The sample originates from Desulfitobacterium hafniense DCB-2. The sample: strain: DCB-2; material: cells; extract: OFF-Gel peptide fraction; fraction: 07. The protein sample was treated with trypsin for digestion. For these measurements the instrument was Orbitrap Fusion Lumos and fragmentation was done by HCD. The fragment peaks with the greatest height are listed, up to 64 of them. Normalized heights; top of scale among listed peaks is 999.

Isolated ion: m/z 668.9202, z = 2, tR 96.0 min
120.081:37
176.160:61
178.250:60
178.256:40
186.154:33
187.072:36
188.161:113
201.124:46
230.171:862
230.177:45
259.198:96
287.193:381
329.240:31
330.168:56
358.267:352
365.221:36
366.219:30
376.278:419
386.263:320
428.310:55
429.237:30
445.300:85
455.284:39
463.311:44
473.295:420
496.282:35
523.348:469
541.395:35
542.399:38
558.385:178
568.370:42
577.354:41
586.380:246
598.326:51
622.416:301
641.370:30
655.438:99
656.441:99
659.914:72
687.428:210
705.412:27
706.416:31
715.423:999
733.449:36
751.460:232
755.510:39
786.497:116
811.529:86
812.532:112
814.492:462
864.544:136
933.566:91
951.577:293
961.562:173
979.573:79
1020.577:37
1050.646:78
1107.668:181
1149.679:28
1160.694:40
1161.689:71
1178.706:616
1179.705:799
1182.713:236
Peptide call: [TMT6plex]-GVSLEVFK[TMT6plex], 99%
Mods: a TMT 6/10/11-plex tag on the N-terminus and a TMT 6/10/11-plex tag on K8
Calculated mass: 1335.8168 Da
Precursor mass error: +6.8 ppm
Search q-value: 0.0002
Protein match: ABC transporter related (Dhaf_4548, B8FWQ1)
Position in protein: 21-28
Taxon: Desulfitobacterium hafniense
Matched peaks: 120.081: imm F | 201.124: internal-SL | 230.171: tag ion | 259.198: a_1 | 287.193: b_1 | 330.168: internal-SLE | 358.267: a_2 | 376.278: y_1 | 386.263: b_2 | 429.237: internal-VSLE | 445.300: a_3 | 455.284: b_3-H2O | 473.295: b_3 | 523.348: y_2 | 558.385: a_4 | 568.370: b_4-H2O | 586.380: b_4 | 622.416: y_3 | 659.914: precursor-H2O++ | 687.428: a_5 | 715.423: b_5 | 733.449: y_4-H2O | 751.460: y_4 | 786.497: a_6 | 814.492: b_6 | 864.544: y_5 | 933.566: y_6-H2O | 951.577: y_6 | 961.562: b_7 | 1050.646: y_7